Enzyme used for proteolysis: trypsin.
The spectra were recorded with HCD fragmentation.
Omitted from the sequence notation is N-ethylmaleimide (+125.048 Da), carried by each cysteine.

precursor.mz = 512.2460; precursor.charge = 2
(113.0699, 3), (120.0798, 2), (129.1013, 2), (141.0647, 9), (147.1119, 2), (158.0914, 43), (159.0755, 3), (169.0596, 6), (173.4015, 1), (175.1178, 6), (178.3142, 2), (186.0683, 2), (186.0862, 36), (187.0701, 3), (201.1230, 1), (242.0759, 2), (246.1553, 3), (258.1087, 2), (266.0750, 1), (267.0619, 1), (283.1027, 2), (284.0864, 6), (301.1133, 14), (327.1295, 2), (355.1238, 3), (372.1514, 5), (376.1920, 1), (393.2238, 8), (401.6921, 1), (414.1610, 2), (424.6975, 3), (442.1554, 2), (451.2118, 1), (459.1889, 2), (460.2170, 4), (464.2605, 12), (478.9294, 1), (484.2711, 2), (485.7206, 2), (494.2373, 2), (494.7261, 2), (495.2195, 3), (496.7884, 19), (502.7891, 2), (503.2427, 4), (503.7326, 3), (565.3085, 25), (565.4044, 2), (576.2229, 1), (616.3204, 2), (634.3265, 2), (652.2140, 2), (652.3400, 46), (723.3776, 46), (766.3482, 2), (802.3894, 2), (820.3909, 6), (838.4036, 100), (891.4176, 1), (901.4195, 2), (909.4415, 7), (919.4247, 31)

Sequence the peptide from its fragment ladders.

The 2+ precursor at m/z 512.2460 corresponds to a neutral mass of 1022.477 Da.

y ladder (C-terminus first), start = water + proton (19.018):
y1 175.1178: +156.1000 = R
y2 246.1553: +71.0375 = A
y3 393.2238: +147.0685 = F
y4 464.2605: +71.0367 = A
y5 565.3085: +101.0480 = T
y6 652.3400: +87.0315 = S
y7 723.3776: +71.0376 = A
y8 838.4036: +115.0260 = D
y9 909.4415: +71.0379 = A
From the end of the y ladder to the whole peptide (MH+): 114.04 = N

The b series is read from the N-terminus and starts from a proton (1.007):
b2 186.0862: +185.0789 = a gap (could be A + N, or G + Q, in either order)
b3 301.1133: +115.0271 = D
b4 372.1514: +71.0381 = A

For the matched peptide, NADASTAFAR, the calculated mass is 1022.478 Da.

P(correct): 0.99
Assigned peaks: [(120.0798, "imm F"), (141.0647, "int. AS-H2O"), (158.0914, "a(2)"), (159.0755, "int. AS"), (169.0596, "b(2)-NH3"), (175.1178, "y(1)"), (186.0862, "b(2)"), (187.0701, "int. AD"), (246.1553, "y(2)"), (258.1087, "int. ADA"), (283.1027, "b(3)-H2O"), (284.0864, "b(3)-NH3"), (301.1133, "b(3)"), (355.1238, "b(4)-NH3"), (372.1514, "b(4)"), (393.2238, "y(3)"), (442.1554, "b(5)-NH3"), (464.2605, "y(4)"), (503.2427, "precursor-H2O 2+"), (503.7326, "precursor-NH3 2+"), (565.3085, "y(5)"), (634.3265, "y(6)-H2O"), (652.3400, "y(6)"), (723.3776, "y(7)"), (820.3909, "y(8)-H2O"), (838.4036, "y(8)"), (909.4415, "y(9)")]